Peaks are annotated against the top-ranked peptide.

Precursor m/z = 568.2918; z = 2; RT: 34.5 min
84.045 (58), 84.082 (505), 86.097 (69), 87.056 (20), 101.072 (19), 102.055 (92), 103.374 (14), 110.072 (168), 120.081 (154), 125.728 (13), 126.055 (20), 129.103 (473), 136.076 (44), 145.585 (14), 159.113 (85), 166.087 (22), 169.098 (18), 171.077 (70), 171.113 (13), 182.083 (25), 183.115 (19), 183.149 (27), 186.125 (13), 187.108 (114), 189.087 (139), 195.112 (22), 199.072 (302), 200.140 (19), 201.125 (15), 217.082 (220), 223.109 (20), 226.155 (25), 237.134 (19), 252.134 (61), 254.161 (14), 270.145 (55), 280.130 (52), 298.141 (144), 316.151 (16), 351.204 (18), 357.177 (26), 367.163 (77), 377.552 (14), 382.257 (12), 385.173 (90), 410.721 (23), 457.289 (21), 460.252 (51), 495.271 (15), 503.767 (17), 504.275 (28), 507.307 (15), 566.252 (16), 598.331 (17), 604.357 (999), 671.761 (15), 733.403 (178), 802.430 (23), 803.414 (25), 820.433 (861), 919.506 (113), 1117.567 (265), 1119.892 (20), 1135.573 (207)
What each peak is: 166.09 = y1 +F, 223.11 = y2 +G, 351.20 = y3 +K, 507.31 = y4 +R, 604.36 = y5 +P, 733.40 = y6 +E, 820.43 = y7 +S, 410.72 = y7²⁺, 919.51 = y8 +V, 460.25 = y8²⁺, 503.77 = y9²⁺ +S, 217.08 = b2 +ES, 316.15 = b3 +V, 802.43 = y7-H2O, 803.41 = y7-NH3, 199.07 = b2-H2O, 298.14 = b3-H2O, 385.17 = b4-H2O, 102.06 = a1, 189.09 = a2, 1135.57 = prec, 159.11 = internal SV-CO, 169.10 = internal SV-H2O, 186.13 = internal KG, 187.11 = internal SV, 254.16 = internal PR, 382.26 = internal PRK, 84.05 = imm. E-H2O, 84.08 = imm. K-NH3, 120.08 = imm. F
First choice: ESVSEPRKGF (confidence 99%)
Formula: C49H78N14O17
Calculated monoisotopic mass: 1134.5669 Da
Precursor error: +1.9 ppm
Share of listed intensity explained: 72%
Bond coverage: 9 of 9
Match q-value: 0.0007
Species: Homo sapiens
Observed mass: 1134.569 Da

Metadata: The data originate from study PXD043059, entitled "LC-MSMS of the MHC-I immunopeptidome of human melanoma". Sample species: Homo sapiens. The workflow contained no protease digestion step. Instrument | orbitrap.